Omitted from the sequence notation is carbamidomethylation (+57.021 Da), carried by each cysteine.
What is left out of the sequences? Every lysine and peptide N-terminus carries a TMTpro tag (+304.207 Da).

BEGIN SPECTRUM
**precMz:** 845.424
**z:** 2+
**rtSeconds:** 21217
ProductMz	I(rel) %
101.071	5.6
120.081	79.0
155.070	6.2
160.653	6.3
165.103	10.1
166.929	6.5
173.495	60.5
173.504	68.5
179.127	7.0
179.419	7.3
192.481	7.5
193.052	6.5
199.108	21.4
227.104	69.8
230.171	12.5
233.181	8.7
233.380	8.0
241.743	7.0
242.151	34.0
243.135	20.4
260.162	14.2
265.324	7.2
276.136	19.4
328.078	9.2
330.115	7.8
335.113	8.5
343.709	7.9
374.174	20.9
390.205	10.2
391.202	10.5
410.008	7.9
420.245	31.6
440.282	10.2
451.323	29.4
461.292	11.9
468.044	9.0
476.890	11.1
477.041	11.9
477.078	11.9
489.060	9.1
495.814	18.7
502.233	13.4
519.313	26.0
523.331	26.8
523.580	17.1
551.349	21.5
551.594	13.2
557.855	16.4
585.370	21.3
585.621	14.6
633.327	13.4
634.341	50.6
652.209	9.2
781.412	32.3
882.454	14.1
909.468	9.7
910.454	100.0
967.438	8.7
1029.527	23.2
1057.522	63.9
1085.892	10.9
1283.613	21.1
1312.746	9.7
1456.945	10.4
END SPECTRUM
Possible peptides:
1) DVN(deam)FEFPEFQL: confident, 99%
Formula: C74[13C]7H113N13[15N]2O24 | Calculated monoisotopic mass: 1688.8258 Da | Explained intensity: 45% | Protein: Small ribosomal subunit protein eS7 (Rps7, P62082) | Protein's organism: Mus musculus | Observed mass: 1688.833 Da | Residues whose order the peaks leave open: P7-E8, Q10-L11
Interpreted peaks:
m/z 101.071: Q immonium
m/z 120.081: F immonium
m/z 242.151: y2-H2O
m/z 243.135: y2-NH3
m/z 260.162: y2
m/z 374.174: internal EFP
m/z 390.205: y3-NH3
m/z 420.245: b1
m/z 502.233: internal PEFQ
m/z 519.313: b2
m/z 633.327: y5
m/z 634.341: b3
m/z 781.412: b4
m/z 882.454: a5
m/z 910.454: b5
m/z 1029.527: a6
m/z 1057.522: b6
m/z 1283.613: b8

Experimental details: This sample is of Mus musculus origin. Cleaved with trypsin. Mass spectrometer Orbitrap Fusion, fragmentation HCD.